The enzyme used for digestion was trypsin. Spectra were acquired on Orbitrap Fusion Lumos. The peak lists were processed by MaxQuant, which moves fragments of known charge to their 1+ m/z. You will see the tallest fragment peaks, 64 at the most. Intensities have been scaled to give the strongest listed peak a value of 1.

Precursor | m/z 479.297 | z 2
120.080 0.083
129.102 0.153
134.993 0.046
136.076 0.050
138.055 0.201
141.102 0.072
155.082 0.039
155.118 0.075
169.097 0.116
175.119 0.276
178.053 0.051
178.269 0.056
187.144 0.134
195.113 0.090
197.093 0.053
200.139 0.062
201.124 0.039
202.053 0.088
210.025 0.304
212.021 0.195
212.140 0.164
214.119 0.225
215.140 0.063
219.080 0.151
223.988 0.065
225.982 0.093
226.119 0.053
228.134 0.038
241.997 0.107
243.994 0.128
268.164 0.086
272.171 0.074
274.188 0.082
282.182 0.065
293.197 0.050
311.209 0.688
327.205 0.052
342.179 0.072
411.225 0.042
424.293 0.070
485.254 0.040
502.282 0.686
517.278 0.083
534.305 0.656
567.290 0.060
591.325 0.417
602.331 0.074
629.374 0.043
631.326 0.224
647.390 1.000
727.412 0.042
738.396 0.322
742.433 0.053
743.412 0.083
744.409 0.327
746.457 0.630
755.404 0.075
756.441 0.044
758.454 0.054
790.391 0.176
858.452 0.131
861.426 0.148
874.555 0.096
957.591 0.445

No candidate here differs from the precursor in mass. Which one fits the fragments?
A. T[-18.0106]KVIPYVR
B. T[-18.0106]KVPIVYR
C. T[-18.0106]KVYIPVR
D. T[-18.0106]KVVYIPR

Choice A, T[-18.0106]KVIPYVR. The matched b and y ions number 9 for A, 6 for B, 7 for C and 7 for D.

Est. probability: 0.90
Assigned peaks: imm(Y) (136.076) | y1 (175.119) | b2-NH3 (195.113) | b2 (212.140) | y2 (274.188) | b3-H2O (293.197) | b3 (311.209) | b4 (424.293) | y4-NH3 (517.278) | y4 (534.305) | y5 (647.390) | y6 (746.457) | y7 (874.555) | parent (957.591)